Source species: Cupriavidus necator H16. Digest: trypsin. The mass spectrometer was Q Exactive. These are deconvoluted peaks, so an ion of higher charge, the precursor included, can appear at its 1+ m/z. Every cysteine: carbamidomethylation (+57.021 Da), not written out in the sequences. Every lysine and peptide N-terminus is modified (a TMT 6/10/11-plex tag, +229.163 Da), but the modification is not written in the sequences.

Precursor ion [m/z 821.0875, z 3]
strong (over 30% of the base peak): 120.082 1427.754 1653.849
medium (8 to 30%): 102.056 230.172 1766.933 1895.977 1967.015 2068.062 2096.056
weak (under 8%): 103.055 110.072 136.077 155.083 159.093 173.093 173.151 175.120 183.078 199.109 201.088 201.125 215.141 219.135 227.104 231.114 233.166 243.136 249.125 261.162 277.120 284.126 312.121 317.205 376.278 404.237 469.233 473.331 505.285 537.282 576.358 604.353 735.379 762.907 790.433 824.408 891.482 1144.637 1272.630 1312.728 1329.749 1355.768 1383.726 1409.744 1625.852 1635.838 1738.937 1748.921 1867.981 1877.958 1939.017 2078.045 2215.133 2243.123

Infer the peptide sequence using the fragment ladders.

A precursor at m/z 821.0875 with charge 3+ means a neutral mass of 2460.241 Da.

With a proton (1.007) as the starting point, the b ladder from the N-terminus reads:
b1 317.205: +316.198 = S with the terminal +229.16
b2 404.237: +87.032 = S
b3 505.285: +101.048 = T
b4 604.353: +99.068 = V
b5 790.433: +186.080 = W
b6 891.482: +101.049 = T
b8 1144.637: +253.155 = a gap (could be P + R, in either order)
b10 1312.728: +168.091 = a gap (could be A + P, in either order)
b11 1427.754: +115.026 = D
b13 1653.849: +226.095 = a gap (could be E + P, in either order)
b14 1766.933: +113.084 = L/I
b15 1895.977: +129.044 = E
b16 1967.015: +71.038 = A
b17 2096.056: +129.041 = E
b18 2243.123: +147.067 = F
Mass difference, last b ion to MH+ minus H2O: 200.11 = a gap (could be L/I + S, or T + V, in either order)

Combined: SSTVWT[253.155 Da][168.091 Da]D[226.095 Da]LEAEF[200.11 Da]. These steps give only the mass of each gap. Mass does not tell L from I, so L stands for either.

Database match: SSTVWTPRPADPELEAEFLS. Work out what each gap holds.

PR weighs 253.154, for the gap of 253.155.
PA weighs 168.090, for the gap of 168.091.
PE weighs 226.095, for the gap of 226.095.
LS weighs 200.116, for the gap of 200.11.
The whole peptide comes to 2460.238 Da, against 2460.241 measured.

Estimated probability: 99%
Interpreted peaks: 102.06 -> imm. E, 120.08 -> imm. F, 159.09 -> imm. W, 173.09 -> EA-CO internal, 183.08 -> EA-H2O internal, 199.11 -> TP internal, 201.09 -> EA internal, 201.13 -> y2-H2O, 215.14 -> EL-CO internal, 219.14 -> y2, 227.10 -> PE internal, 230.17 -> intact tag, 233.17 -> FL-CO internal, 243.14 -> EL internal, 249.13 -> EF-CO internal, 261.16 -> FL internal, 277.12 -> EF internal, 284.13 -> PAD internal, 317.21 -> b1, 404.24 -> b2, 469.23 -> PELE internal, 505.29 -> b3, 537.28 -> PRPAD internal, 576.36 -> a4, 604.35 -> b4, 762.91 -> b12++, 790.43 -> b5, 891.48 -> b6, 1144.64 -> b8, 1312.73 -> b10, 1409.74 -> b11-H2O, 1427.75 -> b11, 1625.85 -> a13, 1635.84 -> b13-H2O, 1653.85 -> b13, 1738.94 -> a14, 1748.92 -> b14-H2O, 1766.93 -> b14, 1867.98 -> a15, 1877.96 -> b15-H2O, 1895.98 -> b15, 1939.02 -> a16, 1967.02 -> b16, 2068.06 -> a17, 2078.05 -> b17-H2O, 2096.06 -> b17, 2215.13 -> a18, 2243.12 -> b18